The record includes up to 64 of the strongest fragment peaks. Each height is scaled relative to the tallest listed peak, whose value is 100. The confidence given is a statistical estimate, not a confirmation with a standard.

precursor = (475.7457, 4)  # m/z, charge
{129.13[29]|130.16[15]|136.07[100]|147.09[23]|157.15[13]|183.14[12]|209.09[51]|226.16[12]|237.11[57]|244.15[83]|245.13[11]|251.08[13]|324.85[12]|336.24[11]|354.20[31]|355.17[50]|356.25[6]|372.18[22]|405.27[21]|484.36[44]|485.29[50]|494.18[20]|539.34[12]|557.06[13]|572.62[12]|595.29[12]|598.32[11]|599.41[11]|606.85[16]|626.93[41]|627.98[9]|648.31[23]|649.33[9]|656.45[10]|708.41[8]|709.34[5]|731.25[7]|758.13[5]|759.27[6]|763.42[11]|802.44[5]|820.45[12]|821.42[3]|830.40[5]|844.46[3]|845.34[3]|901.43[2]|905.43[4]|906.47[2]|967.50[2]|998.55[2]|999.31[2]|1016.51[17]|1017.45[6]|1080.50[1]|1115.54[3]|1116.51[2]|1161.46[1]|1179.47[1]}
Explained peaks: {"y1 +K": 147.09, "y2 +P": 244.15, "y3 +Q": 372.18, "y4 +L": 485.29, "y5 +Y": 648.31, "y5++": 324.85, "y6 +D": 763.42, "b2 +HV": 237.11, "b4 +WA": 494.18, "b8": 967.50, "b8++": 484.36, "b9 +L": 1080.50, "b11++ +GD": 626.93, "b12++ +Y": 708.41, "y1-H2O": 129.13, "y2-H2O": 226.16, "y3-H2O": 354.20, "y7-H2O": 802.44, "b3-H2O": 405.27, "a2": 209.09, "b6++ or y3-NH3": 355.17, "imm Y": 136.07, "y5 13C": 649.33}
Peptide: HVWASKEELGDYLQPK
How sure: very strong
Mods: none; Monoisotopic mass: 1898.9527 Da; Mass error: +0.5 ppm; Matched intensity: 72%; Bonds covered: 10 of 15; Protein match: Large ribosomal subunit protein mL46 (Mrpl46, Q9EQI8); Position in protein: 250-265; Protein's organism: Mus musculus; Order not fixed by the main ion series: H1-V2, W3-A4, S5-E8

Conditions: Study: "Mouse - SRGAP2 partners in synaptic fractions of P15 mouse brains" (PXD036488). In terms of species, the sample is from Mus musculus. Sample details: strain: Swiss; material: brain synaptic membrane fraction; time: postnatal day 15; extract: co-immunoprecipitation, on-bead tryptic digest. Proteins were digested with trypsin. Note that the data were acquired on Orbitrap Fusion with HCD fragmentation. MS2 resolution: low (0.5 m/z tolerance).